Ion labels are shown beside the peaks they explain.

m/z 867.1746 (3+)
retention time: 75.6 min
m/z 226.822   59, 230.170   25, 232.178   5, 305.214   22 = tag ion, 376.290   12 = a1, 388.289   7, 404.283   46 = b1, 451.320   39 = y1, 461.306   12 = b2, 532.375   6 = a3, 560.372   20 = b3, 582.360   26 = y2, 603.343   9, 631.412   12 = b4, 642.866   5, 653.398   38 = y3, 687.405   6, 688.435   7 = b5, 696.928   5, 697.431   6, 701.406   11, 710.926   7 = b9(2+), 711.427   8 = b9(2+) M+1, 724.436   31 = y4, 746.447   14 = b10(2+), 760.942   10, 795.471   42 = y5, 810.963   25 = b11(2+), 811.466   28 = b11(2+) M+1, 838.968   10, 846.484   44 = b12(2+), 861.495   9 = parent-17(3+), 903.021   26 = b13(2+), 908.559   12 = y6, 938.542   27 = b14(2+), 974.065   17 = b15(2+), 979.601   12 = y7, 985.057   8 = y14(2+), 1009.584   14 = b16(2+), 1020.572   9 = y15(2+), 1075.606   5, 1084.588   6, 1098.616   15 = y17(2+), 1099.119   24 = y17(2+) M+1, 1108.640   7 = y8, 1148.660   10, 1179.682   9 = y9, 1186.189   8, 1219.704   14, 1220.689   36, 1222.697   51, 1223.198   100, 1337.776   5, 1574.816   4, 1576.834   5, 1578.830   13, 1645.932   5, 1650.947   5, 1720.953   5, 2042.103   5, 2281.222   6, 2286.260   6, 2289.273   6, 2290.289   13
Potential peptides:
1. [TMTpro]-VGVAGGENK[TMTpro]AEAIAAAMK[TMTpro], probability 0.99
PTMs: a TMTpro tag on the N-terminus, a TMTpro tag on K9 and a TMTpro tag on K18 | Elemental formula: C95[13C]21H198N24[15N]6O33S | Theoretical neutral mass: 2598.4985 Da | Matched intensity: 57% | Cleavages seen: 14 of 17 | Observed mass: 2598.502 Da

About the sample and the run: Proteolytic enzyme: trypsin. The mass spectrometer was Orbitrap Fusion Lumos.